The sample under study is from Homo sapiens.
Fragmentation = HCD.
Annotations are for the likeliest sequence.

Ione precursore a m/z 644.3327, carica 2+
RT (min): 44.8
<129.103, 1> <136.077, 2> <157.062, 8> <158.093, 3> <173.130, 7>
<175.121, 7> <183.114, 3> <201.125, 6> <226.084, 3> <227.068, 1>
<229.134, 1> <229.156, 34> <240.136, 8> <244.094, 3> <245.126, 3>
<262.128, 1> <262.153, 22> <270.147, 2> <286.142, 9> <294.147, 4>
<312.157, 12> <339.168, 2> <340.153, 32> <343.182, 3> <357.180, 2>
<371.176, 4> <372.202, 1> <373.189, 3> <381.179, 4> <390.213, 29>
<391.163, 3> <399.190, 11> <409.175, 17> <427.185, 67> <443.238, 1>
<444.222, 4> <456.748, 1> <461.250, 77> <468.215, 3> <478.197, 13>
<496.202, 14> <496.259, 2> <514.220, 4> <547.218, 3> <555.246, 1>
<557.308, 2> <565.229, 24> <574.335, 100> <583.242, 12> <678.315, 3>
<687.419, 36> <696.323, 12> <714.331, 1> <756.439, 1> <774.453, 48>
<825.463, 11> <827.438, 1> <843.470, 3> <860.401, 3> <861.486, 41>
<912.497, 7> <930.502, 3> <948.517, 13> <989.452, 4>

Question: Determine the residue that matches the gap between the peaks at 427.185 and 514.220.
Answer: The peaks are 87.035 apart, matching serine (S) with residue mass 87.032.

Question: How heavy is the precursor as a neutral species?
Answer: In daltons, 1286.651, from (m/z − 1.00728) × 2.

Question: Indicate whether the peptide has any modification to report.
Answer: Yes, specifically cyclisation to pyroglutamate on the N-terminus.

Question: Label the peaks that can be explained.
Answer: y1-NH3 at 158.09; int LS-CO at 173.13; y1 at 175.12; int LS-H2O at 183.11; int LS at 201.13; b2 at 227.07; y2-NH3 at 245.13; y2 at 262.15; a3 at 312.16; b3 at 340.15; y3-H2O at 372.20; y3-NH3 at 373.19; y3 at 390.21; a4 at 399.19; b4-H2O at 409.18; b4 at 427.19; y4-H2O at 443.24; y4-NH3 at 444.22; y4 at 461.25; b5 at 514.22; y5-NH3 at 557.31; y5 at 574.34; b6-H2O at 583.24; y6 at 687.42; b7-H2O at 696.32; b7 at 714.33; y7-H2O at 756.44; y7 at 774.45; y8-H2O at 843.47; y8 at 861.49; y9-H2O at 930.50; y9 at 948.52

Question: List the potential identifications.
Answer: [-17.0265]-QDLSSSILAQSR
Certainty: secure, 99%
Could also be: n/a

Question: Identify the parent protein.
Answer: Perilipin-3 (PLIN3, O60664), residues 380 to 391.

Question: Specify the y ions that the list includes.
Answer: y1, y2, y3, y4, y5, y6, y7, y8 and y9.

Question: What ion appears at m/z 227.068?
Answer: m/z 227.068 is labelled b2, which refers to the first 2 residues (QD), charge 1+.